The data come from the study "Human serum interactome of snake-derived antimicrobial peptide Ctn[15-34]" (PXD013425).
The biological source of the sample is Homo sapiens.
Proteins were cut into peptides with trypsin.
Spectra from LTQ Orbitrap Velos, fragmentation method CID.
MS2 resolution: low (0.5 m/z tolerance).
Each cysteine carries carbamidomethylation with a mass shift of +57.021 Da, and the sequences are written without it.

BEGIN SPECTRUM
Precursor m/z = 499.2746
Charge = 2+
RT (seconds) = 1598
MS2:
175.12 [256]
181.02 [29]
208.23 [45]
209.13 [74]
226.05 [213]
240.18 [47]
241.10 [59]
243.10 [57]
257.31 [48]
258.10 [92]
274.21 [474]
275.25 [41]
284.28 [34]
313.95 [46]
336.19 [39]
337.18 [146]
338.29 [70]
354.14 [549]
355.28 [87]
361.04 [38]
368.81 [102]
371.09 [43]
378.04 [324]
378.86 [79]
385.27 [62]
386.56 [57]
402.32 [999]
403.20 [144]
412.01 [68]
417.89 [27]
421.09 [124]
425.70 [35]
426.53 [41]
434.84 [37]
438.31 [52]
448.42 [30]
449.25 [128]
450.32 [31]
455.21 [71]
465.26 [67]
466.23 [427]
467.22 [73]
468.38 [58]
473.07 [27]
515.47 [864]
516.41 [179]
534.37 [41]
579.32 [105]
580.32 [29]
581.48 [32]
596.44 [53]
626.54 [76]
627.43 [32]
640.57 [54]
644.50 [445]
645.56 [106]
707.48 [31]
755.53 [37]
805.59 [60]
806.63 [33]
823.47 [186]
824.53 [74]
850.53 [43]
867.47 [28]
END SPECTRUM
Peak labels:
y1 +R	175.12
y2 +V	274.21
y3 +K	402.32
y4 +L	515.47
y4++	258.10
y5 +E	644.50
b2 +(-17.03)-QN	226.05
b3 +Q	354.14
b7	823.47
y3-NH3	385.27
y6-NH3	755.53
b2-NH3	209.13
b3-H2O	336.19
b3-NH3	337.18
b4-H2O	465.26
b5-NH3	579.32
a4	455.21
b3 isotope	355.28
y3 isotope	403.20
y4 isotope	516.41
b5-NH3 isotope	580.32
y5 isotope	645.56
b7 isotope	824.53
Assignment: (-17.03)-QNQELKVR
Conf.: very strong
Alternatives: none
Formula: C42H72N14O14; Precursor mass error: -0.6 ppm; Share of listed intensity explained: 66%; Bond coverage: 6 of 7; Protein match: Complement C3 (C3, P01024); Residues: 856-863